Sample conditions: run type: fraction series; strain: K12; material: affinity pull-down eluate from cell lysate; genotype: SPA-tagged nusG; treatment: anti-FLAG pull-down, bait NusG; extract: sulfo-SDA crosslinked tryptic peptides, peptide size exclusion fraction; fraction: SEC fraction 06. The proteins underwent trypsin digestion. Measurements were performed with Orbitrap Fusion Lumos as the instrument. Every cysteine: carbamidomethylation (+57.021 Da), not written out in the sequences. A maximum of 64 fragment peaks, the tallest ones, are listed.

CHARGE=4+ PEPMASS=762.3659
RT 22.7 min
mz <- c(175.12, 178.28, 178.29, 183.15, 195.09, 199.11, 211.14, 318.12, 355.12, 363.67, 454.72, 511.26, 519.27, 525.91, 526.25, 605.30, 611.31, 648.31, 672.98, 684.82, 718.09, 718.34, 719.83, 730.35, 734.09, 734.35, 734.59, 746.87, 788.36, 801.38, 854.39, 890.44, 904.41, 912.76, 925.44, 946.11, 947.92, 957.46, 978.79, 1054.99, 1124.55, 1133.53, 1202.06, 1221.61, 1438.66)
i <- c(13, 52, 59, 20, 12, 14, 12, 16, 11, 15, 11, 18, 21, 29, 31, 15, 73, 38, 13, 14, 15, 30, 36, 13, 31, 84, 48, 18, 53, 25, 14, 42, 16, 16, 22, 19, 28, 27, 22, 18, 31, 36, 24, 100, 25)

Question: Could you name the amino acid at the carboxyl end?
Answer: Arginine, written R.

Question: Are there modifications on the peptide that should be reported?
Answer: Modified: yes (oxidation on M5).

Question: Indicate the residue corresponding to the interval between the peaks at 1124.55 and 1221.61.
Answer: Observed 97.06, residue mass 97.05, matched to proline (P).

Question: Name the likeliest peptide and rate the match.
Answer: IPTSM[+15.9949]VHGVTLSTMHGCPPHEIEAICR (prob. 0.99)

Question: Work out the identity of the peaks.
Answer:
m/z 175.12: y1
m/z 183.15: a2
m/z 195.09: internal HG
m/z 199.11: internal PT
m/z 211.14: b2
m/z 318.12: y2-NH3
m/z 355.12: internal HGC
m/z 511.26: b10-H2O++
m/z 519.27: y4
m/z 525.91: y13+++
m/z 526.25: y13+++ M+1
m/z 611.31: y10++
m/z 648.31: y5
m/z 719.83: y12++
m/z 734.09: y26++++
m/z 734.35: y26++++ M+1
m/z 734.59: y26++++ M+2
m/z 788.36: y13++
m/z 801.38: y21+++
m/z 890.44: y7
m/z 904.41: y15++
m/z 946.11: y25+++
m/z 947.92: y16++
m/z 1054.99: y18++
m/z 1124.55: y9
m/z 1221.61: y10
m/z 1438.66: y12